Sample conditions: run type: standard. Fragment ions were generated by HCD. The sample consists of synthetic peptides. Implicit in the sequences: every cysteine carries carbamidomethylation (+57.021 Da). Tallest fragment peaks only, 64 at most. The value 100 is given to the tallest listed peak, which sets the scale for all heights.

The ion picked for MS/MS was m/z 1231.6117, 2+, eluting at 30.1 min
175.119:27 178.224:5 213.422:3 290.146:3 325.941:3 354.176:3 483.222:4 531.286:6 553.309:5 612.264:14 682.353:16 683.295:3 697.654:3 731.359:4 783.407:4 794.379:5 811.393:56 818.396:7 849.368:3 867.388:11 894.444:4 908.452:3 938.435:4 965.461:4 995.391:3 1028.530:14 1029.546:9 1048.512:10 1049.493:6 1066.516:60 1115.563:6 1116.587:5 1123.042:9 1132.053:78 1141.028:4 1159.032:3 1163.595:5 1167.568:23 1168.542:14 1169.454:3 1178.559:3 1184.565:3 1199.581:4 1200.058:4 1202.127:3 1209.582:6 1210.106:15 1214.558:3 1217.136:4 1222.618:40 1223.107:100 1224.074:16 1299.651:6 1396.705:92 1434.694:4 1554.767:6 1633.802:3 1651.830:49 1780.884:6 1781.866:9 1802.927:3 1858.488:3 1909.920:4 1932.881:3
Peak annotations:
y1	175.119
y2	290.146
PAGQ internal	354.176
PAGQE internal	483.222
y4	531.286
b6	553.309
PAGQEE internal	612.264
b7	682.353
y6	731.359
b8-NH3	794.379
b8	811.393
y7	818.396
b9	908.452
b10	965.461
y9	1028.530
b11-H2O	1048.512
b11-NH3	1049.493
b11	1066.516
y10	1115.563
y22-H2O++	1123.042
y22++	1132.053
y23-NH3++	1159.032
y23++	1167.568
precursor-H2O++	1222.618
precursor-NH3++	1223.107
y12	1299.651
y13	1396.705
b15	1434.694
y15	1554.767
y16-H2O	1633.802
y16	1651.830
y17	1780.884
b19	1802.927
y18	1909.920
Peptide candidates:
- KAPAGQEEPGTPPSSPLSAEQLDR 0.99
Chemical formula: C104H168N30O39
Stretches of unproven order: P3-Q6, P13-S14, P16-L17, Q21-L22